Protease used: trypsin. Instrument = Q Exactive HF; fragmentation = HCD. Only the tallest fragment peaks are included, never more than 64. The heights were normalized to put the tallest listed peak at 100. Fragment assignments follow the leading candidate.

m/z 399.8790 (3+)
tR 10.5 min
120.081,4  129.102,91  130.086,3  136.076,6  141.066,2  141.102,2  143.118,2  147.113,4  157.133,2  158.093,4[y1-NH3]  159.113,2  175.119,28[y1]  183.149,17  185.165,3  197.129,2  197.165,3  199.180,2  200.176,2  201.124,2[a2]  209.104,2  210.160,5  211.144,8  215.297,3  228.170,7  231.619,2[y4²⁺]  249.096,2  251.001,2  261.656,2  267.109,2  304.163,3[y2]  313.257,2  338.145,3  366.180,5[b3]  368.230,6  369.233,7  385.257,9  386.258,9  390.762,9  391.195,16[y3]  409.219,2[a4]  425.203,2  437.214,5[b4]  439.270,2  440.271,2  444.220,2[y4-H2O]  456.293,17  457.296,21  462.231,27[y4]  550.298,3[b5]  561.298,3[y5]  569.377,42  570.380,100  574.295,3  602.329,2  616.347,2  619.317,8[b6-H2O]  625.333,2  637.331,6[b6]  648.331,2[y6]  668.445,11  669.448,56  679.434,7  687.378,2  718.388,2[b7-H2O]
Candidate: VEHALSVASER (prob. 99%)
Precursor error: +0.2 ppm
Explained intensity: 19%
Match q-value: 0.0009
Measured neutral mass: 1196.615 Da
Probable second peptide in the scan: KVIAPLR (2+), giving b2 228.170, y3 385.257, y4 456.293, y5 569.377, y6 668.445